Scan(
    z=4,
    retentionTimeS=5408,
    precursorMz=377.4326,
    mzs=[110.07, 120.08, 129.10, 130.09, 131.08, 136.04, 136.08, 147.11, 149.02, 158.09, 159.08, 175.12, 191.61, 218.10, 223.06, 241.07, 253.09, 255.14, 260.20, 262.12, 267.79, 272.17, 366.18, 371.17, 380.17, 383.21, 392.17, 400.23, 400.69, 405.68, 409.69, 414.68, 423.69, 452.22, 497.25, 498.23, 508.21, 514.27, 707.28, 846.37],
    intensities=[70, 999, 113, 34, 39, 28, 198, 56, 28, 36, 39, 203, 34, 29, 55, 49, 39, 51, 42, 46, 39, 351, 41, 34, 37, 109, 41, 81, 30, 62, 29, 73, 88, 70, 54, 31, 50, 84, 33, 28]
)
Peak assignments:
- immonium H, 110.07
- immonium F, 120.08
- int(GT-CO), 131.08
- immonium Y, 136.08
- y1-NH3, 158.09
- int(GT), 159.08
- y1, 175.12
- int(HD), 253.09
- y2-NH3, 255.14
- int(FN), 262.12
- y2, 272.17
- y6-NH3++, 366.18
- b7-H2O++, 371.17
- b7++, 380.17
- y3-NH3, 383.21
- y3, 400.23
- b8-H2O++, 414.68
- b8++, 423.69
- y4-NH3, 497.25
- y4, 514.27
- b8, 846.37
Hits:
* YKHDGGTSFNQPR - confident
Modifications: none
Molecular formula: C65H95N21O21
Calculated monoisotopic mass: 1505.7011 Da
Error: +0.1 ppm
Intensity explained: 76%
Cleavages seen: 6 of 12
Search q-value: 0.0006
Measured neutral mass: 1505.701 Da

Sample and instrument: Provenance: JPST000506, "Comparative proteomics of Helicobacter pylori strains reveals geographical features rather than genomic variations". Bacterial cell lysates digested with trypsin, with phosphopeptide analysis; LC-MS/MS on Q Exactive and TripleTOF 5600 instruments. Experimental condition: organism: Helicobacter pylori. The protease here was trypsin.